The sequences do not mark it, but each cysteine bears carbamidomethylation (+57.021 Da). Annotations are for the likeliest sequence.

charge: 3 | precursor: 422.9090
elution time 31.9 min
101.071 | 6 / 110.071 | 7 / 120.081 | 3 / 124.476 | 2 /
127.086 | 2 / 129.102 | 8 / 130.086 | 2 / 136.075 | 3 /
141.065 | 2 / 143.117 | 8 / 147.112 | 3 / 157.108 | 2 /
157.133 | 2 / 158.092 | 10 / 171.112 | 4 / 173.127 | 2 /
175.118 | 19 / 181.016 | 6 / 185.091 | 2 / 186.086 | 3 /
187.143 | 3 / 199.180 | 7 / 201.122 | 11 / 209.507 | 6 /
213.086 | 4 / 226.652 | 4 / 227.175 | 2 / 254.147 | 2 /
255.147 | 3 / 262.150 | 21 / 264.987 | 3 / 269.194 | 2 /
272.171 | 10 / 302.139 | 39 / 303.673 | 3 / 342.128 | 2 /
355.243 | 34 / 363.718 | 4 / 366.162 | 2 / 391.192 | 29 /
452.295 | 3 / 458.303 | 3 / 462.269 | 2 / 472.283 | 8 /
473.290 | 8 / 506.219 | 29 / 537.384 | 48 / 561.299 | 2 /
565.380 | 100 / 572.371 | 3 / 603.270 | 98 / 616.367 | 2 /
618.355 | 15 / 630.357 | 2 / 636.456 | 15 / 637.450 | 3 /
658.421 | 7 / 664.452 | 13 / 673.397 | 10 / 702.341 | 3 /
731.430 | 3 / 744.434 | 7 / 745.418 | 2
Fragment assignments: 175.118: y1 +R, 262.150: y2 +S, 391.192: y3 +E, 506.219: y4 +D, 603.270: y5 +P, 302.139: y5++, 702.341: y6 +V, 355.243: b3 +RVV, 452.295: b4 +P, 226.652: b4++, 565.380: b5 +I, 664.452: b6 +V, 157.108: y1-H2O, 158.092: y1-NH3, 120.081: b2-NH3++, 537.384: a5, 636.456: a6, 185.091: int PD-CO, 213.086: int PD, 342.128: int PDE
What it could be:
1. RVVPIVPDESR, probability 0.99
Theoretical neutral mass: 1265.7092 Da; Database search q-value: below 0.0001; Order not fixed by the main ion series: R1-V3

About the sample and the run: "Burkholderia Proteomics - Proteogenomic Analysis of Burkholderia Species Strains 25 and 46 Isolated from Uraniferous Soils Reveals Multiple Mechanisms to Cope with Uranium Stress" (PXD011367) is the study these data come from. Derived from Burkholderia sp. H5.7(2011). Sample details: strain: SRS-46; genome: SAMN08567954; material: cells; treatment: untreated (no uranium); dose: 0 µM uranium; time: 1 day; medium: 4 M medium with 0.04% yeast extract. Protease: trypsin. Instrument | Q Exactive.